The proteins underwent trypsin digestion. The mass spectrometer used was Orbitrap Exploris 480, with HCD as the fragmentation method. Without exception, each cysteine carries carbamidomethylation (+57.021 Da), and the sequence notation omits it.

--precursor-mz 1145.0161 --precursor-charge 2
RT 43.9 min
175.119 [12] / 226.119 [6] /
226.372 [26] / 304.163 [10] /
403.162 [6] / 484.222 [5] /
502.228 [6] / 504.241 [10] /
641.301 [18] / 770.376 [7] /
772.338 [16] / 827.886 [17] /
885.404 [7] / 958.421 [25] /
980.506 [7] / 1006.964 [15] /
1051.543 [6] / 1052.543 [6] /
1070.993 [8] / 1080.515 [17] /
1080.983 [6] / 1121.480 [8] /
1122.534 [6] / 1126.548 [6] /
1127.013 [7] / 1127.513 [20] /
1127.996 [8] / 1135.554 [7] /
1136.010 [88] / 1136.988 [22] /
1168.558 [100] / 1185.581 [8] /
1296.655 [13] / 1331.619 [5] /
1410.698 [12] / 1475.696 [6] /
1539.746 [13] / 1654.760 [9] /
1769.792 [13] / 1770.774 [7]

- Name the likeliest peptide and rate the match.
    EFGSVDDENKPIWMHAEER (almost certain, 99%)

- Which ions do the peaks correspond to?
  175.119	y(1)
304.163	y(2)
403.162	b(4)-H2O
502.228	b(5)-H2O
504.241	y(4)
641.301	y(5)
770.376	y(12)++
772.338	y(6)
827.886	y(13)++
885.404	y(14)++
958.421	y(7)
1006.964	y(17)++
1121.480	b(10)
1136.010	precursor-H2O++
1168.558	y(9)
1296.655	y(10)
1331.619	b(12)
1410.698	y(11)
1539.746	y(12)
1654.760	y(13)
1769.792	y(14)